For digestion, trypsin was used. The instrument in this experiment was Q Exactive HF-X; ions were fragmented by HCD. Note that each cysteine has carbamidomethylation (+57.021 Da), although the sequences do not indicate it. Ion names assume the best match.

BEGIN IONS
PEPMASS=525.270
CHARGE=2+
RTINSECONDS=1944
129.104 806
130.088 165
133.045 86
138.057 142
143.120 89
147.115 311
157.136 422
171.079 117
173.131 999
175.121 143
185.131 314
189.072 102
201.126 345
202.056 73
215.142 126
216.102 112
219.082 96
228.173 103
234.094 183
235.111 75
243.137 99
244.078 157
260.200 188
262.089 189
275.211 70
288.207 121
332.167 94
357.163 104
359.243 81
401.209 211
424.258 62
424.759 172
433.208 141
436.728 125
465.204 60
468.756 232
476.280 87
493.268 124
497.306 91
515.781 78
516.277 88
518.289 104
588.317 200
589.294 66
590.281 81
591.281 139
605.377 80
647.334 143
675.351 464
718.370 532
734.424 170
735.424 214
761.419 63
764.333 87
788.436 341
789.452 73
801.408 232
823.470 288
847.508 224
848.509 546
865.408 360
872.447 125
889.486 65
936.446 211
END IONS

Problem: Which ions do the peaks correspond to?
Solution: y1 +K at 147.115, y2 +L at 260.200, y4 +EE at 518.289, y5 +E at 647.334, y6 +A at 718.370, y7 +M(+15.99) at 865.408, y7(2+) at 433.208, y8 +A at 936.446, b2 +LA at 185.131, b3 +M(+15.99) at 332.167, y1-H2O at 129.104, y1-NH3 at 130.088, y7-CH4SO at 801.408, y7-CH4SO(2+) at 401.209, y8-CH4SO at 872.447, a2 at 157.136, prec-CH4SO(2+) at 493.268

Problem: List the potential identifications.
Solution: LAM(+15.99)AEEELK
Reliability: secure, 99%

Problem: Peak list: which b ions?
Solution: b2 and b3.

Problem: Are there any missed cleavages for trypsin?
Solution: No missed cleavages.

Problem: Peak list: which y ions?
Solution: y1, y2, y4, y5, y6, y7 and y8.